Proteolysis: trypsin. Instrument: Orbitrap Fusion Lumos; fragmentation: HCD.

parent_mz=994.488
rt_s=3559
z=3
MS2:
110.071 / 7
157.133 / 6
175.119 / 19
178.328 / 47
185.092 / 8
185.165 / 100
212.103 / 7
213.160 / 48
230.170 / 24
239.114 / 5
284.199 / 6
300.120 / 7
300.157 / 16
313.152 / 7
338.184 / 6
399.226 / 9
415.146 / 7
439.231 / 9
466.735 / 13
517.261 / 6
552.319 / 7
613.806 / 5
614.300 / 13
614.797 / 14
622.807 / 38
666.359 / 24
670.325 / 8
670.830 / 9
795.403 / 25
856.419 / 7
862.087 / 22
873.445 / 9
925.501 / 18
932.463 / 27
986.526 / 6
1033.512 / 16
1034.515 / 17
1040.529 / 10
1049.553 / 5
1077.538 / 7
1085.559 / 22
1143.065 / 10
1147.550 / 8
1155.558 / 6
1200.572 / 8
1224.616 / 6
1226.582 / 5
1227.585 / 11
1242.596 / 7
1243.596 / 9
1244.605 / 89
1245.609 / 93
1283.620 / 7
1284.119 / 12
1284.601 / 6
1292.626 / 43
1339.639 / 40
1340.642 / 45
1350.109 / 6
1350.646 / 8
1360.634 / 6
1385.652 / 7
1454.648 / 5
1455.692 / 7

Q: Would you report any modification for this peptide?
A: Yes, namely a TMT 6/10/11-plex tag on K10.

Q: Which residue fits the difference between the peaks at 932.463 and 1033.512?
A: For a gap of 101.049, the match is threonine (T), with residue mass 101.048.

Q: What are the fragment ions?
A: {"175.12": "y1 +R", "338.18": "y2 +Y", "439.23": "y3 +T", "552.32": "y4 +L", "666.36": "y5 +N", "795.40": "y6 +E", "932.46": "y7 +H", "466.74": "y7^2", "1033.51": "y8 +T", "517.26": "y8^2", "1147.55": "y9 +N", "1244.61": "y10 +P", "622.81": "y10^2", "1243.60": "y19^2", "213.16": "b2 +VL", "284.20": "b3 +A", "399.23": "b4 +D", "1226.58": "y10-H2O", "1227.59": "y10-NH3", "613.81": "y10-H2O^2", "614.30": "y10-NH3^2", "1283.62": "y20-NH3^2", "1340.64": "y21-H2O^2", "185.17": "a2", "185.09": "internal-PS", "212.10": "internal-PN", "239.11": "internal-TH", "300.12": "internal-DPS", "300.16": "internal-LAD", "313.15": "internal-PNT", "415.15": "internal-DPSD", "110.07": "immonium H", "230.17": "tag ion", "614.80": "y10-NH3^2 iso1", "1034.52": "y8 iso1", "1245.61": "y10 iso1", "1284.12": "y20-NH3^2 iso1"}

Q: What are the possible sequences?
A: VLADPSDDTK(+229.16)GFFDPNTHENLTYR
How sure: 99%

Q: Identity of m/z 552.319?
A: The signal at m/z 552.319 corresponds to y4, namely the last 4 residues (LTYR), charge 1+.

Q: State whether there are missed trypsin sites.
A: Missed cleavage count: 1; located after K10.

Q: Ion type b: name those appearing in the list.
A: b2, b3 and b4.

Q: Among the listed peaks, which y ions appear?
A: y1, y2, y3, y4, y5, y6, y7, y8, y9, y10 and y19.